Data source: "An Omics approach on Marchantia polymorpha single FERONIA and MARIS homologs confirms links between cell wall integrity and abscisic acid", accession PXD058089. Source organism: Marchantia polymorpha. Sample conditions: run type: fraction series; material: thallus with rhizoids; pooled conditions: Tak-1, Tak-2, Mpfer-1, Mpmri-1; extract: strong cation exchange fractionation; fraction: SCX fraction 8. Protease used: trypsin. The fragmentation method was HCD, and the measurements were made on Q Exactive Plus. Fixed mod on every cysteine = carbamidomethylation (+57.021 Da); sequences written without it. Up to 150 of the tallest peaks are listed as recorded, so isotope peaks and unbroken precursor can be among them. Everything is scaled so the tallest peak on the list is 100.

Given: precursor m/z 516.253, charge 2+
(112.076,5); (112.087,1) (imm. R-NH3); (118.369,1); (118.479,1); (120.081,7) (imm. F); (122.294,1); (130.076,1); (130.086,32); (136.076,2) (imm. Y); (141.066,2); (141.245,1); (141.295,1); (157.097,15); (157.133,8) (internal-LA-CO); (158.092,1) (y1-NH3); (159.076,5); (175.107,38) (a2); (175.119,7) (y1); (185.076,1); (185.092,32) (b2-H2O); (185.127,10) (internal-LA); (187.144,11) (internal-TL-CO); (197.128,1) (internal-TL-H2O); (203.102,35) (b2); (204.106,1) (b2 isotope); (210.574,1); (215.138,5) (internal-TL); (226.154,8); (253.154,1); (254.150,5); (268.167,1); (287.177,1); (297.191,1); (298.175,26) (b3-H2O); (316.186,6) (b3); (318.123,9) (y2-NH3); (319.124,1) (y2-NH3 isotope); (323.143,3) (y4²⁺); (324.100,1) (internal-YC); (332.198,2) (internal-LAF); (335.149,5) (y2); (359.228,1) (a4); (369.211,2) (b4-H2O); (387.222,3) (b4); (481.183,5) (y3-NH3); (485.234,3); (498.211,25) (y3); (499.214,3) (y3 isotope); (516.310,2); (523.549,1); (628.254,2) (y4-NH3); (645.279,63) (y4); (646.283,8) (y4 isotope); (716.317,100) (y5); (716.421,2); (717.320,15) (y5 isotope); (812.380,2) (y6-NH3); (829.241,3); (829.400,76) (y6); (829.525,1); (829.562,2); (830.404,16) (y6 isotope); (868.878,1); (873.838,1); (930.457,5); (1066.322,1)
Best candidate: TTLAFYCR (99%)
Modified residues: only the fixed ones; Formula: C46H70N12O13S; Monoisotopic mass: 1030.4906 Da; Intensity explained: 83%; Bond coverage: 6 of 7; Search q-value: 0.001; Protein match: Ribulose bisphosphate carboxylase large chain (rbcL, X2KVH6); Organism: Marchantia polymorpha; Cleavage: one end was not made by the enzyme; Residues whose order the peaks leave open: none